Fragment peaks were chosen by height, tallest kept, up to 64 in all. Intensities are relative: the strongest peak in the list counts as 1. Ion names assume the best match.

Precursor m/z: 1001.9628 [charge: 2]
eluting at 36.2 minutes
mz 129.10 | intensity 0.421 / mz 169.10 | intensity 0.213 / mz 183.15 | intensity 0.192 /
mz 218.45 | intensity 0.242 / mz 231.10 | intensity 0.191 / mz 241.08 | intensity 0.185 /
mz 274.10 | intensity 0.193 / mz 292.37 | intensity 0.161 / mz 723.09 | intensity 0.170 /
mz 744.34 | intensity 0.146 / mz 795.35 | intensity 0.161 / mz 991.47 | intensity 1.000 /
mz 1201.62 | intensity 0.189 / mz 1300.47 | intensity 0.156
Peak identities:
| m/z | ion |
|---|---|
| 795.35 | y9 |
| 991.47 | y11 |
| 1201.62 | y13 |
| 274.10 | b3 |
| 129.10 | y1-H2O |
| 231.10 | int(TE) |
Peptide: SDATENPSPIPVSGGGSSDTK, 60%
Neutral mass: 2001.911 Da

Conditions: Sample details: material: conidial surface peptides (trypsin shaving); medium: potato dextrose agar. Proteins were subjected to digestion with trypsin. Measurements were performed with Q Exactive HF as the instrument.